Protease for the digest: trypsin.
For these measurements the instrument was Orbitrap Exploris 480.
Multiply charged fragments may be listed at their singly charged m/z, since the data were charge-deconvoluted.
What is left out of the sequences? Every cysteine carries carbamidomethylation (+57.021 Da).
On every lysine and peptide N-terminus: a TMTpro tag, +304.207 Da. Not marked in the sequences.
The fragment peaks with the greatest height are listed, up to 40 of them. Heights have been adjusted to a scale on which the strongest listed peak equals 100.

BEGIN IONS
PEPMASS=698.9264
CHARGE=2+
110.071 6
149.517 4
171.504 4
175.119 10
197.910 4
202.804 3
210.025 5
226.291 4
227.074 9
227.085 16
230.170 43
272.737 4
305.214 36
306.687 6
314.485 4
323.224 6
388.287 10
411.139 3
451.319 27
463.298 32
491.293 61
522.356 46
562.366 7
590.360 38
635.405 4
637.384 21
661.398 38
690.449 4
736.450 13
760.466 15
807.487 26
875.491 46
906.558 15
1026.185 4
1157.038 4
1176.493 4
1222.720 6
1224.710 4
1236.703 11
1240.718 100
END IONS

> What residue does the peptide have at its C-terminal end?
Lysine (K)

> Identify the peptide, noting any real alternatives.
{"WVAVDAK": "very high"}

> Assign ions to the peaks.
451.319: y1 +K, 522.356: y2 +A, 637.384: y3 +D, 736.450: y4 +V, 807.487: y5 +A, 906.558: y6 +V, 491.293: b1 +W, 590.360: b2 +V, 661.398: b3 +A, 760.466: b4 +V, 875.491: b5 +D, 463.298: a1, 562.366: a2, 305.214: intact tag